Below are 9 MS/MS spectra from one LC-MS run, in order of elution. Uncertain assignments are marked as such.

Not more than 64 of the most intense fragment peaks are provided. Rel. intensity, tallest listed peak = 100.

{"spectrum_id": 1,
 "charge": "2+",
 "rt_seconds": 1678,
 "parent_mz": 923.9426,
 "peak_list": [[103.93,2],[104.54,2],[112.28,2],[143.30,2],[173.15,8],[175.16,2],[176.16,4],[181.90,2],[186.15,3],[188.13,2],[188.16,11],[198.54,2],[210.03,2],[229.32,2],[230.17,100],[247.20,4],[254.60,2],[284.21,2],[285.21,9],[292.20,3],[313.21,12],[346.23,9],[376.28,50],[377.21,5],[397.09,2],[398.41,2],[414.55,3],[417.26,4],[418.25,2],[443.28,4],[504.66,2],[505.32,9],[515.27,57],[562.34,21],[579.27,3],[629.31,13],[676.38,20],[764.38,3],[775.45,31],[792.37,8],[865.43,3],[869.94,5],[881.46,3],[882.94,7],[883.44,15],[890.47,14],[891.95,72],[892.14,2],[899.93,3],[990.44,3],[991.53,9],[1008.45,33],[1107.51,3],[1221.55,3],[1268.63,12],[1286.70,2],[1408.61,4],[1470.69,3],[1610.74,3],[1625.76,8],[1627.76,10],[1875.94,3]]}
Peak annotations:
| m/z | ion |
|---|---|
| 376.28 | y1 |
| 505.32 | y2 |
| 562.34 | y3 |
| 676.38 | y4 |
| 775.45 | y5 |
| 890.47 | y6 |
| 991.53 | y7 |
| 1268.63 | y9 |
| 1470.69 | y11 |
| 377.21 | b1 |
| 579.27 | b3 |
| 515.27 | b3-CH4SO |
| 629.31 | b4-CH4SO |
| 792.37 | b5-CH4SO |
| 1008.45 | b7-CH4SO |
| 1221.55 | b9-CH4SO |
| 891.95 | parent-CH4SO^2 |
| 230.17 | tag ion |
What it could be:
- [TMT6plex]-M[Oxidation]SDNYTDVNGEK[TMT6plex], strong, 90%
Mods: a TMT 6/10/11-plex tag on the N-terminus, oxidation on M1 and a TMT 6/10/11-plex tag on K12
Molecular formula: C71[13C]8H125N17[15N]2O29S
Theoretical neutral mass: 1845.8820 Da
Error: -6.2 ppm
Intensity explained: 72%
Cleavages seen: 9 of 11
Precursor neutral mass: 1845.871 Da

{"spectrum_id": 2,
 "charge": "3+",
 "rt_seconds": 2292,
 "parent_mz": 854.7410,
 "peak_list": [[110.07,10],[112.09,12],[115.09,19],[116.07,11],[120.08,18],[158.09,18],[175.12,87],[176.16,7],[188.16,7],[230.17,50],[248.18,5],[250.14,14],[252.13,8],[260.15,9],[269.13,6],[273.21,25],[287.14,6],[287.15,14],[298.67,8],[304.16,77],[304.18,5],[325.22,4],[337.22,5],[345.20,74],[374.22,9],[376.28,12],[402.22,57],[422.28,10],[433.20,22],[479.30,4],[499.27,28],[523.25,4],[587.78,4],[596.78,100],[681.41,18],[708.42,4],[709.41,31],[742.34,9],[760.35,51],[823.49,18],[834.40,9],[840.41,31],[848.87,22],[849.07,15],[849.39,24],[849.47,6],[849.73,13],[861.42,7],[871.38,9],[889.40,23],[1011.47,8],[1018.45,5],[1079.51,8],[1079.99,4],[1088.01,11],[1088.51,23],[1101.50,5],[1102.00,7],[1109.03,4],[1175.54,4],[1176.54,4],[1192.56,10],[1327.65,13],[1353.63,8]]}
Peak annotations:
| m/z | ion |
|---|---|
| 175.12 | y1 |
| 304.16 | y2 |
| 433.20 | y3 |
| 760.35 | y6 |
| 889.40 | y7 |
| 523.25 | y8^2 |
| 1192.56 | y9 |
| 596.78 | y9^2 |
| 848.87 | y14^2 |
| 1109.03 | y19^2 |
| 345.20 | b1 |
| 402.22 | b2 |
| 499.27 | b3 |
| 709.41 | b5 |
| 158.09 | y1-NH3 |
| 287.14 | y2-NH3 |
| 742.34 | y6-H2O |
| 871.38 | y7-H2O |
| 1175.54 | y9-NH3 |
| 587.78 | y9-H2O^2 |
| 374.22 | a2 |
| 681.41 | a5 |
| 252.13 | int(GPP) |
| 304.18 | int(FR) |
| 112.09 | imm(R-NH3) |
| 120.08 | imm(F) |
| 230.17 | tag ion |
| 1176.54 | y9-NH3+i |
What it could be:
- [TMT6plex]-DGPPLRGSNMDFREPTEEER picked at isotope +1, moderate, 70%
- [TMT6plex]-DGPPLRGSN[Deamidated]MDFREPTEEER, very weak, 20%
Precursor neutral mass: 2561.201 Da (M+1 peak)

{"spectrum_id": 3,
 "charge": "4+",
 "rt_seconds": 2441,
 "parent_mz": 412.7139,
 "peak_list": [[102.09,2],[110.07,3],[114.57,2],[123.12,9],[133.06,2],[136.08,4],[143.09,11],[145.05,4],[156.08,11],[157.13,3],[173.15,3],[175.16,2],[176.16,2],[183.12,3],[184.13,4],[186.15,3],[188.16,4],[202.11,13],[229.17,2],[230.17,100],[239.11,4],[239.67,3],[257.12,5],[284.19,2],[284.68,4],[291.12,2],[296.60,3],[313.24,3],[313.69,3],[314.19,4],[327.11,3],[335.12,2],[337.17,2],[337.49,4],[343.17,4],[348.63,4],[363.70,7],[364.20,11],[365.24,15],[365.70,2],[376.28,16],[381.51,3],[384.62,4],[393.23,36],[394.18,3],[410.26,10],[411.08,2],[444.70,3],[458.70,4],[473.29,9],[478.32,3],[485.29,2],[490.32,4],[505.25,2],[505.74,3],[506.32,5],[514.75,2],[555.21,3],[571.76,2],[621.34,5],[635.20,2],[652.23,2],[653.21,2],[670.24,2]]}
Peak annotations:
| m/z | ion |
|---|---|
| 376.28 | y1 |
| 490.32 | y2 |
| 571.76 | y7^2 |
| 393.23 | b1 |
| 506.32 | b2 |
| 621.34 | b3 |
| 473.29 | y2-NH3 |
| 505.25 | y6-H2O^2 |
| 505.74 | y6-NH3^2 |
| 365.24 | a1 |
| 478.32 | a2 |
| 136.08 | imm(Y) |
| 230.17 | tag ion |
What it could be:
- [TMT6plex]-YIDQEELNK[TMT6plex] with a calcium ion in place of two protons (+37.947 Da); the site is not settled, strong, 90%
Precursor neutral mass: 1646.826 Da

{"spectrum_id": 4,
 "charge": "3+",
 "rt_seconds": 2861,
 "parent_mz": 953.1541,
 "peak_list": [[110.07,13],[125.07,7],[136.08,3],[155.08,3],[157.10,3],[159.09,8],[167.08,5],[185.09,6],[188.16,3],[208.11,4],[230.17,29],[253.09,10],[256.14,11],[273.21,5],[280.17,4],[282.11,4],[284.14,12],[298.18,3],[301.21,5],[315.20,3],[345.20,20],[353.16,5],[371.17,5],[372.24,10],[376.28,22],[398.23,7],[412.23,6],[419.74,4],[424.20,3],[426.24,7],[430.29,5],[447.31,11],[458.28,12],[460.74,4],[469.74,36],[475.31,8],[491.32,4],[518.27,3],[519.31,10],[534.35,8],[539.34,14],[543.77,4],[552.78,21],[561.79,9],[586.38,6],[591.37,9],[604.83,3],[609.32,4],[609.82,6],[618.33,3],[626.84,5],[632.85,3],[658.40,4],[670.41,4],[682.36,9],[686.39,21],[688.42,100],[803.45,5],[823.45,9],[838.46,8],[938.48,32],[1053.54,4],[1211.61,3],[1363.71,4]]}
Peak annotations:
| m/z | ion |
|---|---|
| 376.28 | y1 |
| 447.31 | y2 |
| 534.35 | y3 |
| 591.37 | y4 |
| 688.42 | y5 |
| 803.45 | y6 |
| 1053.54 | y8 |
| 1211.61 | y10 |
| 345.20 | b1 |
| 458.28 | b2 |
| 686.39 | b3 |
| 823.45 | b4 |
| 412.23 | b4^2 |
| 938.48 | b5 |
| 469.74 | b5^2 |
| 518.27 | b6^2 |
| 561.79 | b7^2 |
| 618.33 | b8^2 |
| 1363.71 | b9 |
| 682.36 | b9^2 |
| 670.41 | y5-H2O |
| 460.74 | b5-H2O^2 |
| 552.78 | b7-H2O^2 |
| 609.32 | b8-H2O^2 |
| 430.29 | a2 |
| 658.40 | a3 |
| 155.08 | int(PG) |
| 157.10 | int(PS-CO) |
| 167.08 | int(PS-H2O) |
| 185.09 | int(PS) |
| 253.09 | int(HD) |
| 256.14 | int(PW-CO) |
| 280.17 | int(PSL-H2O) |
| 284.14 | int(PW) |
| 298.18 | int(PSL) |
| 353.16 | int(PWS-H2O) |
| 371.17 | int(PWS) |
| 426.24 | int(PSLQ) |
| 110.07 | imm(H) |
| 136.08 | imm(Y) |
| 159.09 | imm(W) |
| 230.17 | tag ion |
| 609.82 | b8-H2O^2+i |
What it could be:
- [TMT6plex]-DIK[Succinyl]HDPSLQPWSASYDPGSAK[TMT6plex], strong, 85%
Mods: a TMT 6/10/11-plex tag on the N-terminus, succinylation on K3 and a TMT 6/10/11-plex tag on K21
Molecular formula: C122[13C]8H195N29[15N]2O41
Theoretical neutral mass: 2856.4336 Da
Error: +2.4 ppm
Intensity explained: 81%
Cleavages seen: 17 of 20
Precursor neutral mass: 2856.440 Da

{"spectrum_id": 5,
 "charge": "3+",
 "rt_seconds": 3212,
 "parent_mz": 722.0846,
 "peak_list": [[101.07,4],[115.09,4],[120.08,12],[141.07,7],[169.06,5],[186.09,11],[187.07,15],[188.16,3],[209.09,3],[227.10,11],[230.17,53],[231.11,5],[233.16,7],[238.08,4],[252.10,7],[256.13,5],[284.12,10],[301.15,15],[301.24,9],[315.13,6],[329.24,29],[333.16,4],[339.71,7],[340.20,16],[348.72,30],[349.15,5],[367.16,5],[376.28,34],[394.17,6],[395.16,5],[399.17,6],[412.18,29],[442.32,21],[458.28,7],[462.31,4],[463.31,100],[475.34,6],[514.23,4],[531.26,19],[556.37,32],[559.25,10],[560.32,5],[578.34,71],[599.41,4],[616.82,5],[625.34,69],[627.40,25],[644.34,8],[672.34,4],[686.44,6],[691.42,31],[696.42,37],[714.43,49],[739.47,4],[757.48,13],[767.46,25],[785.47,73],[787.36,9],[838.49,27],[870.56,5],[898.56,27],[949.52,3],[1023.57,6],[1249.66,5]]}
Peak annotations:
| m/z | ion |
|---|---|
| 376.28 | y1 |
| 463.31 | y2 |
| 578.34 | y3 |
| 691.42 | y4 |
| 838.49 | y5 |
| 1023.57 | y7 |
| 1249.66 | y9 |
| 625.34 | y9^2 |
| 560.32 | y3-H2O |
| 949.52 | y6-NH3 |
| 616.82 | y9-NH3^2 |
| 284.12 | int(PEG) |
| 315.13 | int(EGQ) |
| 333.16 | int(GQF) |
| 412.18 | int(PEGQ) |
| 559.25 | int(PEGQF) |
| 672.34 | int(PEGQFI) |
| 101.07 | imm(Q) |
| 120.08 | imm(F) |
| 230.17 | tag ion |
What it could be:
- [TMT6plex]-ILNASAIPEGQFIDSK[TMT6plex] picked at isotope +3, strong, 90%
Mods: a TMT 6/10/11-plex tag on the N-terminus and a TMT 6/10/11-plex tag on K16
Molecular formula: C92[13C]8H163N21[15N]2O29
Theoretical neutral mass: 2160.2196 Da
Intensity explained: 45%
Cleavages seen: 7 of 15
Precursor neutral mass: 2163.232 Da (M+3 peak)

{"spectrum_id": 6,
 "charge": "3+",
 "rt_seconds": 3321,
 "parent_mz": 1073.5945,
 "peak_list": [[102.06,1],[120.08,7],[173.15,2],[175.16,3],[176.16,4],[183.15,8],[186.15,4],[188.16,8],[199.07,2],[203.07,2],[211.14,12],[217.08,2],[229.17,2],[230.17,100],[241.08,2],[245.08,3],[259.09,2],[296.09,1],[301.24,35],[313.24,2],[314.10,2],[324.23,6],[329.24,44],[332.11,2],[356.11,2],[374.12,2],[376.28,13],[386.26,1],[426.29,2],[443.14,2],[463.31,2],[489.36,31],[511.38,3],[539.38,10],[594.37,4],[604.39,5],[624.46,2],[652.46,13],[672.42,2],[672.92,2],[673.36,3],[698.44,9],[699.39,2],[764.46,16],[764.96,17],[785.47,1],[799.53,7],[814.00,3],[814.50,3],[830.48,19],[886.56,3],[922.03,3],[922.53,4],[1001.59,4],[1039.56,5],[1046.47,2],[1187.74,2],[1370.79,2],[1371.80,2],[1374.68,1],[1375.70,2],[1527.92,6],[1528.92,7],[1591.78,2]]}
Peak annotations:
| m/z | ion |
|---|---|
| 376.28 | y1 |
| 489.36 | y2 |
| 604.39 | y3 |
| 830.48 | y5 |
| 1187.74 | y6 |
| 594.37 | y6^2 |
| 672.42 | y8^2 |
| 1527.92 | y10 |
| 764.46 | y10^2 |
| 814.00 | y11^2 |
| 922.03 | y13^2 |
| 329.24 | b1 |
| 426.29 | b2 |
| 539.38 | b3 |
| 652.46 | b4 |
| 799.53 | b5 |
| 886.56 | b6 |
| 1001.59 | b7 |
| 301.24 | a1 |
| 511.38 | a3 |
| 624.46 | a4 |
| 183.15 | int(PL-CO) |
| 199.07 | int(SE-H2O) |
| 203.07 | int(SD) |
| 211.14 | int(PL) |
| 217.08 | int(SE) |
| 241.08 | int(EE-H2O) |
| 245.08 | int(DE) |
| 259.09 | int(EE) |
| 314.10 | int(SDE-H2O) |
| 324.23 | int(PLL) |
| 332.11 | int(SDE) |
| 356.11 | int(DEE-H2O) |
| 374.12 | int(DEE) |
| 673.36 | int(PLLFSD) |
| 698.44 | int(PSGVK[TMT6plex]) |
| 699.39 | int(K[TMT6plex]PED) |
| 102.06 | imm(E) |
| 120.08 | imm(F) |
| 230.17 | tag ion |
| 672.92 | y8^2+i |
| 764.96 | y10^2+i |
| 814.50 | y11^2+i |
| 922.53 | y13^2+i |
| 1528.92 | y10+i |
What it could be:
- [TMT6plex]-VPLLFSDEEDSEVPSGVK[TMT6plex]PEDLK[TMT6plex] picked at isotope +2, very strong, 99%
Mods: a TMT 6/10/11-plex tag on the N-terminus, a TMT 6/10/11-plex tag on K18 and a TMT 6/10/11-plex tag on K23
Molecular formula: C136[13C]12H237N28[15N]3O47
Theoretical neutral mass: 3215.7422 Da
Intensity explained: 90%
Cleavages seen: 16 of 22
Precursor neutral mass: 3217.762 Da (M+2 peak)

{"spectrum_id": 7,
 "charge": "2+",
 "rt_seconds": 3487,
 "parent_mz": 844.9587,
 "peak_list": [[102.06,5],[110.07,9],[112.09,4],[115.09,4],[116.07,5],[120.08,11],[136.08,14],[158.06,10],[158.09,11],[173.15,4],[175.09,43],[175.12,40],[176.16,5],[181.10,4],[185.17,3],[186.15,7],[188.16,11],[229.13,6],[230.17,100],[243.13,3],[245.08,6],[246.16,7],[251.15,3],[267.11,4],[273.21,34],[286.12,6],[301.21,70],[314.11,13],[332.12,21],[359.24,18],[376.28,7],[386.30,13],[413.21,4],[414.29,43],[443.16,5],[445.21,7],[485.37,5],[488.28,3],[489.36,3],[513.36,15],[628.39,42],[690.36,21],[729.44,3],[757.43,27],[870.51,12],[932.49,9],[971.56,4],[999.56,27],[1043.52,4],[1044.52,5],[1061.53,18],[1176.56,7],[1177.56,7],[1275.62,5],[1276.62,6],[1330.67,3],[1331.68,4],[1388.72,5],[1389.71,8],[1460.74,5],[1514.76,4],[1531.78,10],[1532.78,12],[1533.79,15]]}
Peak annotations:
| m/z | ion |
|---|---|
| 175.12 | y1 |
| 246.16 | y2 |
| 359.24 | y3 |
| 488.28 | y4 |
| 690.36 | y5 |
| 932.49 | y7 |
| 1061.53 | y8 |
| 1176.56 | y9 |
| 1275.62 | y10 |
| 1388.72 | y11 |
| 301.21 | b1 |
| 414.29 | b2 |
| 513.36 | b3 |
| 628.39 | b4 |
| 757.43 | b5 |
| 870.51 | b6 |
| 999.56 | b7 |
| 1330.67 | b9 |
| 158.09 | y1-NH3 |
| 229.13 | y2-NH3 |
| 1043.52 | y8-H2O |
| 273.21 | a1 |
| 386.30 | a2 |
| 485.37 | a3 |
| 729.44 | a5 |
| 971.56 | a7 |
| 243.13 | int(EL) |
| 245.08 | int(DE) |
| 314.11 | int(EW[Oxidation]-H2O) |
| 332.12 | int(EW[Oxidation]) |
| 445.21 | int(LEW[Oxidation]) |
| 102.06 | imm(E) |
| 112.09 | imm(R-NH3) |
| 230.17 | tag ion |
| 1044.52 | y8-H2O+i |
| 1177.56 | y9+i |
| 1276.62 | y10+i |
| 1331.68 | b9+i |
What it could be:
- [TMT6plex]-ALVDELEW[Oxidation]EIAR, strong, 90%
Mods: a TMT 6/10/11-plex tag on the N-terminus and oxidation on W8
Molecular formula: C73[13C]4H122N17[15N]O24
Theoretical neutral mass: 1687.8984 Da
Error: +2.6 ppm
Intensity explained: 75%
Cleavages seen: 11 of 11
Precursor neutral mass: 1687.903 Da

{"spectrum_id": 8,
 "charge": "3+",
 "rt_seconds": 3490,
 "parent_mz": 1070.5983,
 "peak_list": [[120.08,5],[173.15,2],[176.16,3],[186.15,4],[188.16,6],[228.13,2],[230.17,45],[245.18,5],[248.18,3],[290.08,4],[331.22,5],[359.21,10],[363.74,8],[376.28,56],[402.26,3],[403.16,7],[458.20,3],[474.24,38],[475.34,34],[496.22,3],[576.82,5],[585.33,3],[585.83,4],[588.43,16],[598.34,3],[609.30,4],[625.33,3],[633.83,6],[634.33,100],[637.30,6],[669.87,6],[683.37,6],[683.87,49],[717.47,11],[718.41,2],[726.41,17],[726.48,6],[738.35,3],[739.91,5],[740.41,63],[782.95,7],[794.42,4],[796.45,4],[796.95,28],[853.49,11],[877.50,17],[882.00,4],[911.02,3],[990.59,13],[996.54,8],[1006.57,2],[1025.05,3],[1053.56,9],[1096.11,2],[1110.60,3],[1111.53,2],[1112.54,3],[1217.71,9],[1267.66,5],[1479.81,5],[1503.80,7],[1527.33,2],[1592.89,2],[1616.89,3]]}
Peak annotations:
| m/z | ion |
|---|---|
| 376.28 | y1 |
| 475.34 | y2 |
| 588.43 | y3 |
| 717.47 | y4 |
| 877.50 | y5 |
| 990.59 | y6 |
| 1217.71 | y9 |
| 1503.80 | y13 |
| 1616.89 | y14 |
| 359.21 | b1 |
| 474.24 | b2 |
| 637.30 | b3 |
| 738.35 | b4 |
| 576.82 | b6^2 |
| 1267.66 | b7 |
| 634.33 | b7^2 |
| 683.87 | b8^2 |
| 1479.81 | b9 |
| 740.41 | b9^2 |
| 1592.89 | b10 |
| 796.95 | b10^2 |
| 853.49 | b11^2 |
| 882.00 | b12^2 |
| 996.54 | b15^2 |
| 1025.05 | b16^2 |
| 1053.56 | b17^2 |
| 625.33 | b7-H2O^2 |
| 331.22 | a1 |
| 609.30 | a3 |
| 228.13 | int(LGG) |
| 290.08 | int(C[Carbamidomethyl]E) |
| 403.16 | int(LC[Carbamidomethyl]E) |
| 230.17 | tag ion |
What it could be:
- [TMT6plex]-EDYTGK[TMT6plex]DVLILGGGDGGILC[Carbamidomethyl]EIVK[TMT6plex] picked at isotope +1, very strong, 99%
Mods: a TMT 6/10/11-plex tag on the N-terminus, a TMT 6/10/11-plex tag on K6, carbamidomethylation on C20 and a TMT 6/10/11-plex tag on K24
Molecular formula: C134[13C]12H241N30[15N]3O44S
Theoretical neutral mass: 3207.7670 Da
Intensity explained: 81%
Cleavages seen: 20 of 23
Precursor neutral mass: 3208.773 Da (M+1 peak)

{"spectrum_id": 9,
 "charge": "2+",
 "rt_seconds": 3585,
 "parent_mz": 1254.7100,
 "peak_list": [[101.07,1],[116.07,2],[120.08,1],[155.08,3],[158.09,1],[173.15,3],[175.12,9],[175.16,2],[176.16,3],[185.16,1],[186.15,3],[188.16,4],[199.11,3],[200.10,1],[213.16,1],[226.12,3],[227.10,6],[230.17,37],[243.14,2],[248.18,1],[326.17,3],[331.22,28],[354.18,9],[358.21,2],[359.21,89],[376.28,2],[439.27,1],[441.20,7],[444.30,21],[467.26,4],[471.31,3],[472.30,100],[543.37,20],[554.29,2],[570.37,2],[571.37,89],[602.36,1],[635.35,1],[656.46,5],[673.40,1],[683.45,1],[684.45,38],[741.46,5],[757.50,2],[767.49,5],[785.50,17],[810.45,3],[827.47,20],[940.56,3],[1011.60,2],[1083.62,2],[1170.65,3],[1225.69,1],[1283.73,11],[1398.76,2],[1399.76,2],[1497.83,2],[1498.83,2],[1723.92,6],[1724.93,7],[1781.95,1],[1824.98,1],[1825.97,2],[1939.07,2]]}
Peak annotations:
| m/z | ion |
|---|---|
| 175.12 | y1 |
| 602.36 | y5 |
| 673.40 | y6 |
| 827.47 | y8 |
| 940.56 | y9 |
| 1083.62 | y10 |
| 1170.65 | y11 |
| 1283.73 | y12 |
| 1398.76 | y13 |
| 1497.83 | y14 |
| 1723.92 | y16 |
| 1824.98 | y17 |
| 359.21 | b1 |
| 472.30 | b2 |
| 571.37 | b3 |
| 684.45 | b4 |
| 785.50 | b5 |
| 1011.60 | b7 |
| 1225.69 | b9 |
| 158.09 | y1-NH3 |
| 810.45 | y8-NH3 |
| 767.49 | b5-H2O |
| 331.22 | a1 |
| 444.30 | a2 |
| 543.37 | a3 |
| 656.46 | a4 |
| 757.50 | a5 |
| 155.08 | int(PG) |
| 185.16 | int(LV-CO) |
| 199.11 | int(TP) |
| 200.10 | int(AQ) |
| 213.16 | int(LV) |
| 226.12 | int(PGA) |
| 227.10 | int(PE) |
| 326.17 | int(PEV) |
| 354.18 | int(PGAQ) |
| 441.20 | int(PEVD) |
| 467.26 | int(PGAQI) |
| 101.07 | imm(Q) |
| 230.17 | tag ion |
| 1399.76 | y13+i |
| 1498.83 | y14+i |
| 1724.93 | y16+i |
| 1825.97 | y17+i |
What it could be:
- [TMT6plex]-ELVITPEVDLSE[Methyl]IPGAQISVR, strong, 90%
Mods: a TMT 6/10/11-plex tag on the N-terminus and methylation on E12
Molecular formula: C109[13C]4H191N26[15N]O36
Theoretical neutral mass: 2507.4050 Da
Error: +0.2 ppm
Intensity explained: 93%
Cleavages seen: 15 of 20
Precursor neutral mass: 2507.405 Da

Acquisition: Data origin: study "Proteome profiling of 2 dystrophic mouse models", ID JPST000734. Sample: Mus musculus. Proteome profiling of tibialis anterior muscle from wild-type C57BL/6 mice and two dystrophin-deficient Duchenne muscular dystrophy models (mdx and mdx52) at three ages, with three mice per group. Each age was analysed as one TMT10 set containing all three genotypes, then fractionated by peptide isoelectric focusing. Experimental condition: strain: C57BL/6 background; material: tibialis anterior muscle; health: mixed: healthy and Duchenne muscular dystrophy models; multiplexed genotypes: wild type, mdx, mdx52 (3 mice each); fraction: IEF fraction 18. Enzyme: trypsin. Acquired on Q Exactive with HCD.